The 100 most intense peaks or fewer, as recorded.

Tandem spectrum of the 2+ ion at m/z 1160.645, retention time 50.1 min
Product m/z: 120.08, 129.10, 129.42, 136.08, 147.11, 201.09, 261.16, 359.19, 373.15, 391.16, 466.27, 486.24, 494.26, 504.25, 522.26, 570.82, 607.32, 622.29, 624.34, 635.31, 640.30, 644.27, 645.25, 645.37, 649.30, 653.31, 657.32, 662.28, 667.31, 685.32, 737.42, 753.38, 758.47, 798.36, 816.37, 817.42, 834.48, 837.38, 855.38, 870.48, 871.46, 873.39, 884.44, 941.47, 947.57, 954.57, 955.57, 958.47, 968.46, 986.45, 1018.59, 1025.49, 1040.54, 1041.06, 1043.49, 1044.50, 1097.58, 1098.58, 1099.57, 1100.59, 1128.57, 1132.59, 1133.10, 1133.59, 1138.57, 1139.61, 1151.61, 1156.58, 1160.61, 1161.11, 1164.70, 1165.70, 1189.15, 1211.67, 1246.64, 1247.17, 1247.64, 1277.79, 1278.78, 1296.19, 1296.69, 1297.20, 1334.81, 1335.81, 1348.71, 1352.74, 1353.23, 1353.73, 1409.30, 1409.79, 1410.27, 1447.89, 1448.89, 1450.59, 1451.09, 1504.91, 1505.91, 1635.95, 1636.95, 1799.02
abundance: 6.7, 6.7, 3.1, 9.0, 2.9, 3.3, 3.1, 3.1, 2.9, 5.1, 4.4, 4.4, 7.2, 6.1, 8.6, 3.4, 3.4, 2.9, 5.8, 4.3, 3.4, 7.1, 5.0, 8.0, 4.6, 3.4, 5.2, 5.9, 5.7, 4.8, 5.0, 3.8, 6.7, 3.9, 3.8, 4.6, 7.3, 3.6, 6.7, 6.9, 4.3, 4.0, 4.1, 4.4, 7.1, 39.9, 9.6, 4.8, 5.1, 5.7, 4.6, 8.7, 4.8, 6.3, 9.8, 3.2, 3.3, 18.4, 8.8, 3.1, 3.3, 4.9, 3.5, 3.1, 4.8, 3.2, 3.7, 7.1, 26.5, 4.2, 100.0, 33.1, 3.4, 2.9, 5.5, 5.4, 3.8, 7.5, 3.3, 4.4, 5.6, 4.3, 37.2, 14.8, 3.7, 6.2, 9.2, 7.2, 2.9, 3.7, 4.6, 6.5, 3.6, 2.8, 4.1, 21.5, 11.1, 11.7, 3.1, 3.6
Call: YGSTLYMGIGIPIPVLNAEIAK
Assignment confidence: confident
Modified residues: none; Calculated monoisotopic mass: 2319.2548 Da; Explained intensity: 57%; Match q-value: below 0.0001; Protein: CBS domain-containing protein (MMP1359, Q6LXJ1); Protein positions: 264-285; Protein's organism: Methanococcus maripaludis; Order taken from the database: Y1-L5, P12-I13, P14-A21
What each peak is:
129.10: y(1)-H2O
136.08: immonium Y
147.11: y(1)
201.09: int. AE
359.19: int. GSTL
391.16: b(4)-H2O
494.26: a(5)
504.25: b(5)-H2O
522.26: b(5)
657.32: a(6)
667.31: b(6)-H2O
685.32: b(6)
798.36: b(7)-H2O
816.37: b(7)
855.38: b(8)-H2O
873.39: b(8)
954.57: y(9)
955.57: y(9) iso1
968.46: b(9)-H2O
1025.49: b(10)-H2O
1043.49: b(10)
1044.50: b(10) iso1
1128.57: a(11)
1138.57: b(11)-H2O
1156.58: b(11)
1164.70: y(11)
1165.70: y(11) iso1
1277.79: y(12)
1278.78: y(12) iso1
1334.81: y(13)
1335.81: y(13) iso1
1348.71: b(13)-H2O
1447.89: y(14)
1448.89: y(14) iso1
1504.91: y(15)
1505.91: y(15) iso1
1635.95: y(16)
1636.95: y(16) iso1
1799.02: y(17)

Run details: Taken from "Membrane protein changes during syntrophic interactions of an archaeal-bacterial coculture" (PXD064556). The study covers Nitratidesulfovibrio vulgaris str. Hildenborough and Methanococcus maripaludis S2. Conditions of this sample: treatment: monoculture; material: whole cells; medium: CCMA medium, anaerobic, 37 °C; time: stationary phase. The peptides result from digestion with trypsin. The spectra come from Orbitrap Exploris 480, and fragmentation was by HCD.